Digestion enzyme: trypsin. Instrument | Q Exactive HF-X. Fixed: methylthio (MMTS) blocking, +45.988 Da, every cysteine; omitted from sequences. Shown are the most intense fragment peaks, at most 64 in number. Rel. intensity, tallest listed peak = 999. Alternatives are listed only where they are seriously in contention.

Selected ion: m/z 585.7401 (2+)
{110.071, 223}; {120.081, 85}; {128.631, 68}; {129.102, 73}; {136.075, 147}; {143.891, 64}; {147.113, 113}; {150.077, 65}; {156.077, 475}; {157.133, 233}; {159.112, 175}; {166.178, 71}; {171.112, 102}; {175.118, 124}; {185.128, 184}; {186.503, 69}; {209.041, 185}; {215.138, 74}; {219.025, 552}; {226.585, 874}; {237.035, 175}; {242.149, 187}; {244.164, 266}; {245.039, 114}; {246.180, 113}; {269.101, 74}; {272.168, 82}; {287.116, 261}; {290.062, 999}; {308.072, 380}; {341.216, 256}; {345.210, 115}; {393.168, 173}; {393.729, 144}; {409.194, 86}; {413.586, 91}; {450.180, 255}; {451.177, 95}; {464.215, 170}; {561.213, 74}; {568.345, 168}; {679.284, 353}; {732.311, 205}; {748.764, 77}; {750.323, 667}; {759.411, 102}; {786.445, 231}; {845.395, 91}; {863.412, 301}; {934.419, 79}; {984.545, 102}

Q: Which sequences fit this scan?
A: CSALATQYMH (99%)

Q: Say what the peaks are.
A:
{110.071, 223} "immonium H"; {120.081, 85} "unknown"; {128.631, 68} "unknown"; {129.102, 73} "unknown"; {136.075, 147} "immonium Y"; {143.891, 64} "unknown"; {147.113, 113} "unknown"; {150.077, 65} "unknown"; {156.077, 475} "y1"; {157.133, 233} "internal AL-CO"; {159.112, 175} "unknown"; {166.178, 71} "unknown"; {171.112, 102} "unknown"; {175.118, 124} "unknown"; {185.128, 184} "internal AL"; {186.503, 69} "unknown"; {209.041, 185} "a2"; {215.138, 74} "unknown"; {219.025, 552} "b2-H2O"; {226.585, 874} "unknown"; {237.035, 175} "b2"; {242.149, 187} "unknown"; {244.164, 266} "unknown"; {245.039, 114} "unknown"; {246.180, 113} "unknown"; {269.101, 74} "unknown"; {272.168, 82} "unknown"; {287.116, 261} "y2"; {290.062, 999} "b3-H2O"; {308.072, 380} "b3"; {341.216, 256} "unknown"; {345.210, 115} "unknown"; {393.168, 173} "unknown"; {393.729, 144} "unknown"; {409.194, 86} "unknown"; {413.586, 91} "unknown"; {450.180, 255} "y3"; {451.177, 95} "unknown"; {464.215, 170} "internal ATQY"; {561.213, 74} "y4-NH3"; {568.345, 168} "unknown"; {679.284, 353} "y5"; {732.311, 205} "y6-H2O"; {748.764, 77} "unknown"; {750.323, 667} "y6"; {759.411, 102} "unknown"; {786.445, 231} "unknown"; {845.395, 91} "y7-H2O"; {863.412, 301} "y7"; {934.419, 79} "unknown"; {984.545, 102} "unknown"

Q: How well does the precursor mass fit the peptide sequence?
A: Calculated m/z: 585.7407; error: -1.0 ppm.